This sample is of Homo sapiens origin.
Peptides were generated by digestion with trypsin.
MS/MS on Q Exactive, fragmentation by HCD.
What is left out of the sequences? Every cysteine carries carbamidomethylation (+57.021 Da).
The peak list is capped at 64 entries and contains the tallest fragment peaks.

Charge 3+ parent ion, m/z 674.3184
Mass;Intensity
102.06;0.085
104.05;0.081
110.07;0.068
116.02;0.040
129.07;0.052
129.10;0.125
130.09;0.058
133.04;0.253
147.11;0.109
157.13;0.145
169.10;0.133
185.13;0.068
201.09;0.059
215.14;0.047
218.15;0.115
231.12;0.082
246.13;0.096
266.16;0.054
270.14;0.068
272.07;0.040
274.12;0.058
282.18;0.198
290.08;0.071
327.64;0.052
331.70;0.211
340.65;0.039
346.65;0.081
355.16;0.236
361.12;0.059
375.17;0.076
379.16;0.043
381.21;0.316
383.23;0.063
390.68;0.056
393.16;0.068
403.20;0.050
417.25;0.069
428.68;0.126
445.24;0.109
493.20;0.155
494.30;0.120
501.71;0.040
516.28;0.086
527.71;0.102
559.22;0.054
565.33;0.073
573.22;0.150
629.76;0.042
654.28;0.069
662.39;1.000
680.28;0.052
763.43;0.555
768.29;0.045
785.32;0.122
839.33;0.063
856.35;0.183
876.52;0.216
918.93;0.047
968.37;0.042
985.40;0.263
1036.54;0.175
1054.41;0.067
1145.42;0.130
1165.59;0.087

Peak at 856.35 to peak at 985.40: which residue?
The gap equals 129.05 and corresponds to glutamate (E), which has a residue mass of 129.04.

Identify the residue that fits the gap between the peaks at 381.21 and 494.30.
The residue matching the gap of 113.09 is leucine or isoleucine (L/I), residue mass 113.08.

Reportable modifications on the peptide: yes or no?
No, none.

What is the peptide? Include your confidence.
KHNNCMAECLTPAIYAK - confident, 99%

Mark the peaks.
147.11 is y(1) +K, 218.15 is y(2) +A, 381.21 is y(3) +Y, 494.30 is y(4) +I, 565.33 is y(5) +A, 662.39 is y(6) +P, 331.70 is y(6)²⁺, 763.43 is y(7) +T, 876.52 is y(8) +L, 1036.54 is y(9) +C, 1165.59 is y(10) +E, 266.16 is b(2) +KH, 654.28 is b(5) +NNC, 327.64 is b(5)²⁺, 785.32 is b(6) +M, 393.16 is b(6)²⁺, 856.35 is b(7) +A, 428.68 is b(7)²⁺, 985.40 is b(8) +E, 493.20 is b(8)²⁺, 1145.42 is b(9) +C, 573.22 is b(9)²⁺, 629.76 is b(10)²⁺ +L, 680.28 is b(11)²⁺ +T, 129.10 is y(1)-H2O, 130.09 is y(1)-NH3, 768.29 is b(6)-NH3, 839.33 is b(7)-NH3, 968.37 is b(8)-NH3, 157.13 is internal AI-CO, 169.10 is internal PA, 185.13 is internal AI, 201.09 is internal AE, 215.14 is internal LT, 246.13 is internal CL-CO, 270.14 is internal TPA, 272.07 is internal EC-H2O, 274.12 is internal CL, 282.18 is internal PAI, 290.08 is internal EC, 361.12 is internal AEC, 375.17 is internal CLT, 383.23 is internal LTPA, 445.24 is internal PAIY, 516.28 is internal PAIYA, 102.06 is imm(E), 104.05 is imm(M), 110.07 is imm(H), 133.04 is imm(C(cam))

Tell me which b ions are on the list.
b2, b5, b6, b7, b8, b9, b10 and b11.

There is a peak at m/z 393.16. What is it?
The peak at m/z 393.16 is assigned to b(6)²⁺, which represents the first 6 residues (KHNNCM), charge 2+.

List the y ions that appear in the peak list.
y1, y2, y3, y4, y5, y6, y7, y8, y9 and y10.